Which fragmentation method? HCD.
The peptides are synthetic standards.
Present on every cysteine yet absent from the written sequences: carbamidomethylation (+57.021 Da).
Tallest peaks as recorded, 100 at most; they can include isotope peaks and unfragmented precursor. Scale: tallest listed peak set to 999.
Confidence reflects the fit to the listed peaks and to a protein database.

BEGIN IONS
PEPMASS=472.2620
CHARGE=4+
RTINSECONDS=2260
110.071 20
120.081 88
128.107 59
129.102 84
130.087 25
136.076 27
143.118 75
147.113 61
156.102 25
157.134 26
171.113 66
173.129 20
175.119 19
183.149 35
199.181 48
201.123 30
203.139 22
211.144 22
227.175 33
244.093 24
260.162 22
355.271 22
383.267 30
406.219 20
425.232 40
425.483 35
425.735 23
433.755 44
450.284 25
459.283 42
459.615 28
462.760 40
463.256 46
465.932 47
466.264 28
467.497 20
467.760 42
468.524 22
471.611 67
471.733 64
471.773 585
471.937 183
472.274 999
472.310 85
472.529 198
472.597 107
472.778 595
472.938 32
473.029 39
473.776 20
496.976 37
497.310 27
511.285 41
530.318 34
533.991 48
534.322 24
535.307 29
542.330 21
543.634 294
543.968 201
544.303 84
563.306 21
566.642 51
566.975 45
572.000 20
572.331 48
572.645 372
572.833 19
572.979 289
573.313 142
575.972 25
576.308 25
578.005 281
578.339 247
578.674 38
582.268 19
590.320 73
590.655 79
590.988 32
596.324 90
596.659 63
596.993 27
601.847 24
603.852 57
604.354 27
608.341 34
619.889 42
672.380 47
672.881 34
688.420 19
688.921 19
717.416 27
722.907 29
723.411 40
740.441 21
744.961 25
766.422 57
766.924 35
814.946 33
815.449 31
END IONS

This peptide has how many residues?
Length: 17 residues.

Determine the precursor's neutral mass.
Using (m/z − 1.00728) × 4, the mass is 1885.019 Da.

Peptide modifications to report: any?
No modifications to list.

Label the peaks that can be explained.
175.119 = y1+ +R; 530.318 = y9++; 603.852 = y10++ +F; 672.380 = y11++ +H; 722.907 = y12++ +T; 766.422 = y13++ +S; 511.285 = y13+++; 814.946 = y14++ +P; 543.634 = y14+++; 572.645 = y15+++ +S; 596.324 = y16+++ +A; 171.113 = b2+ +VA; 143.118 = a2+; 467.760 = parent-H2O++++; 110.071 = imm(H); 120.081 = imm(F); 543.968 = y14+++ M+1; 544.303 = y14+++ M+2; 572.979 = y15+++ M+1; 573.313 = y15+++ M+2; 596.659 = y16+++ M+1; 596.993 = y16+++ M+2; 604.354 = y10++ M+1; 672.881 = y11++ M+1; 723.411 = y12++ M+1; 766.924 = y13++ M+1; 815.449 = y14++ M+1

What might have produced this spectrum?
{"VASPSTHFLLNLTRSSR": 0.99}

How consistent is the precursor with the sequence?
Computed m/z 472.2615, giving +1.0 ppm error.

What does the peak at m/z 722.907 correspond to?
Peak at m/z 722.907, assigned y12++: the last 12 residues (THFLLNLTRSSR), charge 2+.